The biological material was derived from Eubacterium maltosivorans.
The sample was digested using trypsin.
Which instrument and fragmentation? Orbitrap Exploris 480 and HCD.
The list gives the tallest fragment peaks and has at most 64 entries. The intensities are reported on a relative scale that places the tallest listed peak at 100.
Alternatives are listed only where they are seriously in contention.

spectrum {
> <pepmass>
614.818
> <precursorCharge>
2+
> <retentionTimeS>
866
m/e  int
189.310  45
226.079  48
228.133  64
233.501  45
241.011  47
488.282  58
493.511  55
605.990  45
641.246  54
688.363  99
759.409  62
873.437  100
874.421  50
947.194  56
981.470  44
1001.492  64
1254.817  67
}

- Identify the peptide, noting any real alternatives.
  - LNQNAAEALER, probability 0.99

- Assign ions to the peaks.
  228.133: b2
488.282: y4
688.363: y6
759.409: y7
873.437: y8
1001.492: y9